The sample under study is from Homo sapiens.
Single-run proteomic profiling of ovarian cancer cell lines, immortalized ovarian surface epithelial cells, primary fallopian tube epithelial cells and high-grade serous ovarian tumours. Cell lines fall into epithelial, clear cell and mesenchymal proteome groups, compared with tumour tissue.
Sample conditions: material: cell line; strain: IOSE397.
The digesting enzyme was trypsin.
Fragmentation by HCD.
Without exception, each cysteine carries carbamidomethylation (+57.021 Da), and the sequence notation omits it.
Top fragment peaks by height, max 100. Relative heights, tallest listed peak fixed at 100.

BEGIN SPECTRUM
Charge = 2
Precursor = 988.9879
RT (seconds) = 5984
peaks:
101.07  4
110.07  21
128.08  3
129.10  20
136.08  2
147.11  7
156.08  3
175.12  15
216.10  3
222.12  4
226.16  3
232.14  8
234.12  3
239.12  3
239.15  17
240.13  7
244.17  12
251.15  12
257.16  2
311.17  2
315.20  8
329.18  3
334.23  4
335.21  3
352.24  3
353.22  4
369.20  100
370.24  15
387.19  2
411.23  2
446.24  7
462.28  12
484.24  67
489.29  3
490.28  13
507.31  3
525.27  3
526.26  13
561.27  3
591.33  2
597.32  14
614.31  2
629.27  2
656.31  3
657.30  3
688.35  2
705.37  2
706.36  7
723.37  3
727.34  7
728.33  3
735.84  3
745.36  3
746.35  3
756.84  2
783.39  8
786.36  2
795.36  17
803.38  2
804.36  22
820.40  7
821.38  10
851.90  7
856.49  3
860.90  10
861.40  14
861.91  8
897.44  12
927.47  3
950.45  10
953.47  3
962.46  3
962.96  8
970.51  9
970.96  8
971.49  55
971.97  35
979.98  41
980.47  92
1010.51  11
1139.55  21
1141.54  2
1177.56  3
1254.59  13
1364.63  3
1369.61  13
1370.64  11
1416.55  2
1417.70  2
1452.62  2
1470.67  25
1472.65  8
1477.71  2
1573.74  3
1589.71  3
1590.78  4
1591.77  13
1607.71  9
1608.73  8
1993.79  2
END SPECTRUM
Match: QKLHTDDELNWLDHGR (confidence 99%)
Modified residues: none
Theoretical neutral mass: 1975.9500 Da
Mass error: +5.7 ppm
Neutral mass: 1975.961 Da
Order not shown by the fragments: Q1-K2, L12-D13
Fragment annotation: y3 369.20, precursor-NH3^2 980.47, precursor-H2O^2 979.98, y12 1470.67, y13^2 804.36, y9 1139.55, Imm-H 110.07, b2-H2O 239.15, y13-H2O^2 795.36, b3 370.24, y1 175.12, y14^2 M+1 861.40, y5 597.32, y10 1254.59, y11 1369.61, b4-NH3 490.28, y7 897.44, internal-LH 251.15, y8 1010.51, y14^2 860.90, b7-NH3 821.38, y13 1607.71, y2 232.14, y6 783.39, b2-NH3 240.13, b7-H2O 820.40, b6-NH3 706.36, y14-H2O^2 851.90, b13-H2O 1590.78, b3-NH3 353.22, a1 101.07, y9-H2O^2 561.27, y13-H2O 1589.71, b6 723.37, internal-HT 239.12, b3-H2O 352.24, b4 507.31, y12^2 735.84, b4-H2O 489.29, b10-NH3 1177.56, b2 257.16, b6-H2O 705.37, b5-NH3 591.33, y12-H2O 1452.62